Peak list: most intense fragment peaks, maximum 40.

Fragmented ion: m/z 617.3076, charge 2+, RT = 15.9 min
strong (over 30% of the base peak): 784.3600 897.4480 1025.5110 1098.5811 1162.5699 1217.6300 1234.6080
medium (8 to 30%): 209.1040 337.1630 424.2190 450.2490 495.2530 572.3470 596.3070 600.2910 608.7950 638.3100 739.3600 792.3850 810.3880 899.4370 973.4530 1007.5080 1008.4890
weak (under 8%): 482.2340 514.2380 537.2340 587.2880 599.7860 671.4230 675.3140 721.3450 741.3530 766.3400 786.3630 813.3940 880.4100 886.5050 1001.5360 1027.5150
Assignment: AHQLGMTAYNK
Confidence: almost certain
Mods: none
Formula: C53H84N16O16S
Theoretical neutral mass: 1232.5972 Da
Precursor mass error: +2.8 ppm
Explained intensity: 53%
Bonds covered: 8 of 10
From protein: Cobalt-zinc-cadmium resistance protein CzcA (SAMN05444388_1218, A0A1M5VXK3)
Neutral mass: 1232.601 Da
Explained peaks:
209.1040: b2+
337.1630: b3+
424.2190: y3+
450.2490: b4+
495.2530: y4+
596.3070: y5+
608.7950: precursor-NH3++
638.3100: b6+
721.3450: b7-H2O+
739.3600: b7+
784.3600: y7+
792.3850: b8-H2O+
810.3880: b8+
880.4100: y8-NH3+
897.4480: y8+
973.4530: b9+
1007.5080: y9-H2O+
1008.4890: y9-NH3+
1025.5110: y9+
1162.5699: y10+

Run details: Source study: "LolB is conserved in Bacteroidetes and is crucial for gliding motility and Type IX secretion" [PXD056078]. Species of origin: Flavobacterium johnsoniae. The digestion used trypsin. What were the spectra measured on? timsTOF Pro.